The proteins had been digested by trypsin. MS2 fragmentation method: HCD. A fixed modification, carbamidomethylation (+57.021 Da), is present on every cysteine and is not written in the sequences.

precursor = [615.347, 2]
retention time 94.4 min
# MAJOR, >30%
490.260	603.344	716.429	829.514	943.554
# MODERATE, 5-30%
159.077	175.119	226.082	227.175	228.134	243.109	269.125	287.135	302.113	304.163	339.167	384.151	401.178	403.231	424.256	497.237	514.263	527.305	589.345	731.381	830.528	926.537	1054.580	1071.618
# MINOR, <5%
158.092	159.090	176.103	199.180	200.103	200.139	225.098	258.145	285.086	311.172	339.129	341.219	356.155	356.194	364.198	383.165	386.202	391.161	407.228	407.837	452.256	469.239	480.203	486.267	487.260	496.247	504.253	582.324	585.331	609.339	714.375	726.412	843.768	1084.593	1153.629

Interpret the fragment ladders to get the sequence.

The precursor at m/z 615.347, charge 2+, has a neutral mass of 1228.679 Da.

y ladder as read from the C-terminus, with water plus a proton (19.018) as the base:
y1 175.119: +156.101 = R
y2 304.163: +129.044 = E
y3 403.231: +99.068 = V
y4 490.260: +87.029 = S
y5 603.344: +113.084 = L/I
y6 716.429: +113.085 = L/I
y7 829.514: +113.085 = L/I
y8 943.554: +114.040 = N
y9 1071.618: +128.064 = Q
Last y ion to MH+: 158.07 = a gap that may be A + S, or G + T (this step gives no order)

Stepping through the b ions from the N-terminus, beginning from a proton (1.007):
b2 159.077: +158.070 = a gap that may be A + S, or G + T (this step gives no order)
b3 287.135: +128.058 = Q
b4 401.178: +114.043 = N
b5 514.263: +113.085 = L/I
b? 926.537: +412.274 = a gap that this step does not resolve
(MH+ - H2O) less the final b ion: 285.14 = a gap that may be E + R, or V + W (this step gives no order)

Result: [gap 158.070]QNLLLSVER, incomplete where a mass is shown. Read L as L or I.

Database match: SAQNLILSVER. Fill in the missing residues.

158.070 = SA (calculated 158.069)
Peptide mass: 1228.678 Da (calculated).

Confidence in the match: confident
Peak identities: 716.429 -> y6; 603.344 -> y5; 943.554 -> y8; 490.260 -> y4; 829.514 -> y7; 514.263 -> b5; 175.119 -> y1; 159.077 -> b2; 401.178 -> b4; 527.305 -> y9-H2O²⁺; 243.109 -> internal QN; 384.151 -> b4-NH3; 287.135 -> b3; 1054.580 -> y9-NH3; 497.237 -> b5-NH3; 1071.618 -> y9; 403.231 -> y3; 269.125 -> b3-H2O; 926.537 -> b9; 227.175 -> internal LI; 304.163 -> y2; 228.134 -> internal NL; 356.194 -> internal QNL; 200.103 -> internal AQ; 200.139 -> internal NL-CO; 199.180 -> internal LI-CO; 486.267 -> a5; 496.247 -> b5-H2O; 341.219 -> internal NLI; 585.331 -> y5-H2O; 158.092 -> y1-NH3; 386.202 -> y3-NH3; 383.165 -> b4-H2O; 609.339 -> b6-H2O